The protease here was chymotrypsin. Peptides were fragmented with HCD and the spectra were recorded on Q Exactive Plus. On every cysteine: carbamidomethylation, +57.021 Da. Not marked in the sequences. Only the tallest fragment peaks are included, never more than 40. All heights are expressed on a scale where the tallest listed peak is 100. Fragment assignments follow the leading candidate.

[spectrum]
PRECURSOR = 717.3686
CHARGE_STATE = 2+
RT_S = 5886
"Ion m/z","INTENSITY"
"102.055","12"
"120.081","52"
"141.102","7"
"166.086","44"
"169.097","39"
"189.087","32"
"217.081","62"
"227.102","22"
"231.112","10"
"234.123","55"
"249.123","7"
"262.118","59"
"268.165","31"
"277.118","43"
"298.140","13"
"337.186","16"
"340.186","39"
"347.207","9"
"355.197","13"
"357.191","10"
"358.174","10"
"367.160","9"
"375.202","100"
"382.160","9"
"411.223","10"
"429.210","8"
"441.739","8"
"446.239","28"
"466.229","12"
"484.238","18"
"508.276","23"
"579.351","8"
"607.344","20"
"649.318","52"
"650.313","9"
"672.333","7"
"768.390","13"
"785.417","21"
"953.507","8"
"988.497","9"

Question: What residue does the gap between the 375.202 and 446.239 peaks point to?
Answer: A gap of 71.037 fits alanine (A), residue mass 71.037.

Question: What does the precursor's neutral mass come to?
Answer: Using (m/z − 1.00728) × 2, the mass is 1432.723 Da.

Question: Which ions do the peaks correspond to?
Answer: 166.09 y1 +F, 382.16 y3 +SE, 649.32 y6 +PAV, 988.50 y9 +PEL, 262.12 b2 +NF, 375.20 b3 +L, 446.24 b4 +A, 672.33 b6 +PE, 785.42 b7 +L, 953.51 b9 +PA, 277.12 y2-H2O, 357.19 b3-H2O, 358.17 b3-NH3, 429.21 b4-NH3, 768.39 b7-NH3, 234.12 a2, 347.21 a3, 141.10 int. AP-CO, 169.10 int. AP, 189.09 int. SE-CO, 217.08 int. SE, 227.10 int. PE, 268.17 int. PAV, 298.14 int. APE, 340.19 int. PEL, 355.20 int. PAVS, 411.22 int. LAPE, 484.24 int. PAVSE, 508.28 int. PELPA, 607.34 int. PELPAV, 102.06 E immonium, 120.08 F immonium

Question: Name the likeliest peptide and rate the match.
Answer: NFLAPELPAVSEF
ID confidence: 0.99

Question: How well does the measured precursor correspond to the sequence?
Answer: By calculation the m/z is 717.3692, which means an error of -0.8 ppm.